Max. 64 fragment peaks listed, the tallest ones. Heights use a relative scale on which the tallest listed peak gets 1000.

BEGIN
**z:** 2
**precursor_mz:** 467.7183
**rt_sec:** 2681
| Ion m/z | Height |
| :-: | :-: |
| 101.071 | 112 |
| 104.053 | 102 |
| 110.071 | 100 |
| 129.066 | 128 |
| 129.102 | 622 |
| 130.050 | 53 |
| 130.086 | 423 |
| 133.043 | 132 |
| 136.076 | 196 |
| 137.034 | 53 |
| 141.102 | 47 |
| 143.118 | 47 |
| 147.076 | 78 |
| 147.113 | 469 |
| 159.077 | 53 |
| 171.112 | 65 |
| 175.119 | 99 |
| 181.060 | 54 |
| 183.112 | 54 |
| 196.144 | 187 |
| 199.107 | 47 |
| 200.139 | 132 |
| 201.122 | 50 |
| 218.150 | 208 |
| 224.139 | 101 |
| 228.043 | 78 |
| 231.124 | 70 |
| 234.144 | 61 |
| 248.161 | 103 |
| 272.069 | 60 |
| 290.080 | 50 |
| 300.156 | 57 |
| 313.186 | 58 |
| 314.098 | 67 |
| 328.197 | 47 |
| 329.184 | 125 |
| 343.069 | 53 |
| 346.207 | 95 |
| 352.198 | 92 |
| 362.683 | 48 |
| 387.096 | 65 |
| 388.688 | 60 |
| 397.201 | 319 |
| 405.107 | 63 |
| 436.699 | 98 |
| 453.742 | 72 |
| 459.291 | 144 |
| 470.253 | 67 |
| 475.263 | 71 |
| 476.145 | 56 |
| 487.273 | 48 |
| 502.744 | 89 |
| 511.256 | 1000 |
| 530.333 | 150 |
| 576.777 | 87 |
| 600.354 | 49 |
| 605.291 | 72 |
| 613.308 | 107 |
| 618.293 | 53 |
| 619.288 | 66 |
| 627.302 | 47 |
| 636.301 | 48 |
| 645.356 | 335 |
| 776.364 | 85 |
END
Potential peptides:
* [Formyl]-TC[Carbamidomethyl]DALQAK (85%)
Elemental formula: C37H63N11O15S; Cleavages seen: 7 of 7; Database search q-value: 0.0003; Neutral mass: 933.422 Da; Order taken from the database: none
Interpreted peaks: [(101.071, "Q immonium"), (129.102, "y(1)-H2O"), (130.050, "b(1)"), (130.086, "y(1)-NH3"), (133.043, "C(cam) immonium"), (147.113, "y(1)"), (200.139, "y(2)-H2O"), (201.122, "y(2)-NH3"), (218.150, "y(2)"), (272.069, "b(2)-H2O"), (290.080, "b(2)"), (300.156, "internal-DAL"), (313.186, "internal-ALQ"), (328.197, "y(3)-H2O"), (329.184, "y(3)-NH3"), (346.207, "y(3)"), (387.096, "b(3)-H2O"), (405.107, "b(3)"), (459.291, "y(4)"), (476.145, "b(4)"), (530.333, "y(5)"), (645.356, "y(6)")]

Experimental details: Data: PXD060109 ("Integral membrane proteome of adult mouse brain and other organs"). Organism of origin: Mus musculus. The sample: genotype: wild type; material: heart; extract: integral membrane fraction (carbonate-extracted); time: adult. Enzyme used for proteolysis: trypsin.